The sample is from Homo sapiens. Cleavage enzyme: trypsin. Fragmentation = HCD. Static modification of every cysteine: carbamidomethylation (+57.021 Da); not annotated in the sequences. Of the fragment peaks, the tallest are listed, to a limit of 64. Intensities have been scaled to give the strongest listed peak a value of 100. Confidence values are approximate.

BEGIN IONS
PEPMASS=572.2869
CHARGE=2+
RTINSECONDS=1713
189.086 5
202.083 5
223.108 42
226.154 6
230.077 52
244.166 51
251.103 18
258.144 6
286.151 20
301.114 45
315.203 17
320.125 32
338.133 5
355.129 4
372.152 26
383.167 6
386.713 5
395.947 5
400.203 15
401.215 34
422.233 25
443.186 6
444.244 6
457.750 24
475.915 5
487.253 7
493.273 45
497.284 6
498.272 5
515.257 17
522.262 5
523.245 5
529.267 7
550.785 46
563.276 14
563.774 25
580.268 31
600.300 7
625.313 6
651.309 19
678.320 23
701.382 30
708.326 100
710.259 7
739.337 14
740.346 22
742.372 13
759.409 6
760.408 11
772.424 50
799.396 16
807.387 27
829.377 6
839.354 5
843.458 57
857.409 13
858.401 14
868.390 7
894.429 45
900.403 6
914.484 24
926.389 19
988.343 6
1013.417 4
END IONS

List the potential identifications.
#1 (carb)-DAAAAKEEAPK, 99%

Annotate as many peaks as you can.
[(244.166, "y2"), (315.203, "y3"), (444.244, "y4"), (701.382, "y6"), (772.424, "y7"), (386.713, "y7++"), (843.458, "y8"), (422.233, "y8++"), (914.484, "y9"), (457.750, "y9++"), (493.273, "y10++"), (230.077, "b2"), (301.114, "b3"), (372.152, "b4"), (443.186, "b5"), (829.377, "b8"), (900.403, "b9"), (226.154, "y2-H2O"), (202.083, "a2"), (563.276, "prec-H2O++"), (563.774, "prec-NH3++"), (258.144, "int. KE")]

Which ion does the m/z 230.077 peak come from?
The ion b2 gives the peak at m/z 230.077; it corresponds to the first 2 residues (DA), charge 1+.

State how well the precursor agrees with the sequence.
The theoretical m/z is 572.2857, which gives an error of +2.2 ppm.

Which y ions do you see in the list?
y2, y3, y4, y6, y7, y8, y9 and y10.

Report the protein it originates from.
Brain acid soluble protein 1 (BASP1, P80723), residues 74 to 84.